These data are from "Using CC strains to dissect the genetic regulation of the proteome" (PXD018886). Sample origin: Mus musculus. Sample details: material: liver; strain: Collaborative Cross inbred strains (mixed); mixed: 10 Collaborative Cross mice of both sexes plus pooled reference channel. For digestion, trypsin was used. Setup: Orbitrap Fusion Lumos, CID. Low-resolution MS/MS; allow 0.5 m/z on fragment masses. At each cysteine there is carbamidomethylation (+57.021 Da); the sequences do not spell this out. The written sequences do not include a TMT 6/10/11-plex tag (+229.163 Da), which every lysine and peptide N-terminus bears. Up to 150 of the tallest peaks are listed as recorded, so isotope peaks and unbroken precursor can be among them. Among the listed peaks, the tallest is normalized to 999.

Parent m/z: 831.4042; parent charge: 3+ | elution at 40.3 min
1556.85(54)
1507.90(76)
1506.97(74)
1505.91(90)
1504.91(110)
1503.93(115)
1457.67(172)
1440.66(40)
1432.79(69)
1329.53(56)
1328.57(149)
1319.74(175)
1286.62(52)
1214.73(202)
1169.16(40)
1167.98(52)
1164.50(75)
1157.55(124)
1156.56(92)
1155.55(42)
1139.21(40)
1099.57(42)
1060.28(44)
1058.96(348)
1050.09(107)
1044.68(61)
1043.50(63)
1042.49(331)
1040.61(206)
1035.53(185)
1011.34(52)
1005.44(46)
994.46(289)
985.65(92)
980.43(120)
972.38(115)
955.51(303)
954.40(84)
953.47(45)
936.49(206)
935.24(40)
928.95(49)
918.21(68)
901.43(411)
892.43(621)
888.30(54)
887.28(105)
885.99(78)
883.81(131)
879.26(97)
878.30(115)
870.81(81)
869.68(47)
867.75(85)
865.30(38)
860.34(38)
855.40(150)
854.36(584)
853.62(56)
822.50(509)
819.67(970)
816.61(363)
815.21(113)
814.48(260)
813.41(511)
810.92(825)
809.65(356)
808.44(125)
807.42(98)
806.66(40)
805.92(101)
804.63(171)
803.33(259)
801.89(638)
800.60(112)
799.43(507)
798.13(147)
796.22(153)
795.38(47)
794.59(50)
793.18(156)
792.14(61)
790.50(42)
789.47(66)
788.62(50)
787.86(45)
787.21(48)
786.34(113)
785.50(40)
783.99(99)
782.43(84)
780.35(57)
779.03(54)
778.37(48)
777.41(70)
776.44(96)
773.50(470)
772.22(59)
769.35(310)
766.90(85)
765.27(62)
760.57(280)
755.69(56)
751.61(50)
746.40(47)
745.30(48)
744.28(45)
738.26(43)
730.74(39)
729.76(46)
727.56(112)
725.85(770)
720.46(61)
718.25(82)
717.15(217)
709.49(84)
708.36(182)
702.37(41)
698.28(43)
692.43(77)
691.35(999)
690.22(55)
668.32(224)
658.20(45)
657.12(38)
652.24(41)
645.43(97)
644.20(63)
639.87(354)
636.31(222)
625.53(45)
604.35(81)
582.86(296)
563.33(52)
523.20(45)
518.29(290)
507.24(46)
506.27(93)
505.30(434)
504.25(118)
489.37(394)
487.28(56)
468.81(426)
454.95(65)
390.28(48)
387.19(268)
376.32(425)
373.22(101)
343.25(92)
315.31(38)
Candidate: CVFHYVENGDSTYWEK 99%
PTMs: only the fixed ones
Monoisotopic mass: 2491.1884 Da
Mass error: +1.0 ppm
Intensity explained: 53%
Bond coverage: 15 of 15
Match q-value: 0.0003
Order not fixed by the main ion series: none
Labelled peaks:
y(1): 376.32
b(4)^2: 387.19
b(1): 390.28
b(5)^2: 468.81
y(2)-18: 487.28
b(2): 489.37
y(2): 505.30
y(2) iso1: 506.27
b(6)^2: 518.29
b(7)^2: 582.86
b(3): 636.31
b(8)^2: 639.87
b(9)^2: 668.32
y(3): 691.35
y(3) iso1: 692.43
b(10)^2: 725.85
b(11)-18^2: 760.57
b(11)^2: 769.35
b(4): 773.50
y(11)^2: 779.03
b(12)-18^2: 810.92
b(12)^2: 819.67
y(4): 854.36
y(4) iso1: 855.40
b(13)-18^2: 892.43
b(13)^2: 901.43
y(13)^2: 928.95
b(5): 936.49
y(5): 955.51
b(14)-18^2: 985.65
b(14)^2: 994.46
b(6): 1035.53
y(6): 1042.49
y(6) iso1: 1043.50
b(15)-18^2: 1050.09
b(15)^2: 1058.96
y(7): 1157.55
b(7): 1164.50
y(9): 1328.57
y(9) iso1: 1329.53
y(10)-17: 1440.66
y(10): 1457.67
y(11): 1556.85